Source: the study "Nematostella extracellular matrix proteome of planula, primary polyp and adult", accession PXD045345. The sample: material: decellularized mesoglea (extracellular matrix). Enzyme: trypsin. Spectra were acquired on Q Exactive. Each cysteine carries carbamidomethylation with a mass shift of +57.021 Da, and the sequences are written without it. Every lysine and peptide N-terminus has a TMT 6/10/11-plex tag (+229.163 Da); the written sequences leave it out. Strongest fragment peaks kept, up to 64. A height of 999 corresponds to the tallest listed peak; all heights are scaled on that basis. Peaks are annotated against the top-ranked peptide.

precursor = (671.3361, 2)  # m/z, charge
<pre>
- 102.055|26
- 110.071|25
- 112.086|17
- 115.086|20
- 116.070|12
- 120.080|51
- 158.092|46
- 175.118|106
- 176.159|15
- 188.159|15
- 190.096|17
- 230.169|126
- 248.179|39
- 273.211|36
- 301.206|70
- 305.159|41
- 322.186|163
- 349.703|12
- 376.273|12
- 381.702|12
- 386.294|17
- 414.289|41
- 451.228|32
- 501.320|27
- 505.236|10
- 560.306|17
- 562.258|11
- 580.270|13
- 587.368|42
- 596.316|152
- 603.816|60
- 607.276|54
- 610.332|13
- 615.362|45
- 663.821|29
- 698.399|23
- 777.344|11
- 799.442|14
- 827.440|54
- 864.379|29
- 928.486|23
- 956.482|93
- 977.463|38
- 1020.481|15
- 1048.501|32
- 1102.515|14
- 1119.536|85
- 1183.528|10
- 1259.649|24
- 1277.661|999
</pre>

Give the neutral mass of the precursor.
Taking the proton mass 1.00728 off the m/z and then multiplying by 2 gives 1340.658 Da.

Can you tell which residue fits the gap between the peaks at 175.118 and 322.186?
Difference 147.068, in line with phenylalanine (F) (residue mass 147.068).

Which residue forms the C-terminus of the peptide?
R = arginine.

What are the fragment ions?
| m/z | ion |
|---|---|
| 175.118 | y1 |
| 322.186 | y2 |
| 451.228 | y3 |
| 580.270 | y4 |
| 301.206 | b1 |
| 414.289 | b2 |
| 501.320 | b3 |
| 615.362 | b4 |
| 1020.481 | b7 |
| 158.092 | y1-NH3 |
| 305.159 | y2-NH3 |
| 562.258 | y4-H2O |
| 777.344 | y6-CH4SO |
| 864.379 | y7-CH4SO |
| 977.463 | y8-CH4SO |
| 698.399 | b5-CH4SO |
| 827.440 | b6-CH4SO |
| 956.482 | b7-CH4SO |
| 273.211 | a1 |
| 386.294 | a2 |
| 587.368 | a4 |
| 102.055 | imm. E |
| 112.086 | imm. R-NH3 |
| 120.080 | imm. F |
| 230.169 | whole tag |

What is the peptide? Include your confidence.
ALSNM[+15.9949]EEFR, probability 99%

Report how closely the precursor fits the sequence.
Since the calculated m/z is 671.3371, the error works out to -1.6 ppm.

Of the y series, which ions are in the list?
y1, y2, y3 and y4.